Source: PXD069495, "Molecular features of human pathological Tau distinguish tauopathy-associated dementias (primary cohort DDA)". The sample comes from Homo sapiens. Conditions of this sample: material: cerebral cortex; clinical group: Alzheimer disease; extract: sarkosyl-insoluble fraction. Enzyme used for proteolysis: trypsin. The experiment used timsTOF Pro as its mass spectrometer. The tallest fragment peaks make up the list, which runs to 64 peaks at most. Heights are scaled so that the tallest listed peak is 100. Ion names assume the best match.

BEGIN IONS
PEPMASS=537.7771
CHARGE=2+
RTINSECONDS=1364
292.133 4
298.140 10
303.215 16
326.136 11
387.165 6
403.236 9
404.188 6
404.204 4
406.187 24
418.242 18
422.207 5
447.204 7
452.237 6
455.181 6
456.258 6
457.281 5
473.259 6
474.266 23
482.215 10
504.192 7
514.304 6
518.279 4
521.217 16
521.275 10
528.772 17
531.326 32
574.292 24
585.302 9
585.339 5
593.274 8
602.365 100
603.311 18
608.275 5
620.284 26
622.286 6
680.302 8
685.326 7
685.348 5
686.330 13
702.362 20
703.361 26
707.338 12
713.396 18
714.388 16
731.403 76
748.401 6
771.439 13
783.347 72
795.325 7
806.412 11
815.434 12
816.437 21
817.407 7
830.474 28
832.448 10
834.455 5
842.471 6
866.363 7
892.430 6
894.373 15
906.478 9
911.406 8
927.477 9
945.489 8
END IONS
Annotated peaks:
* 602.365 = y5
* 731.403 = y6
* 531.326 = y4
* 830.474 = y7
* 713.396 = y6-18
* 418.242 = y3
* 528.772 = precursor-18^2+
* 714.388 = y6-17
* 303.215 = y2
* 326.136 = b3-18
* 911.406 = b8-17
* 945.489 = y8
* 455.181 = b4-18
* 456.258 = int(ALDR)
* 473.259 = y8^2+
* 514.304 = y4-17
* 585.339 = y5-17
ID: EDVEALDRK
Reliability: confident
PTMs: none | Chemical formula: C44H75N13O18 | Matched intensity: 40% | Backbone bonds with an ion: 7 of 8 | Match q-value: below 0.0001 | From protein: Glycogen phosphorylase, brain form (PYGB, P11216) | Observed mass: 1073.540 Da | Specificity: one end was not made by the enzyme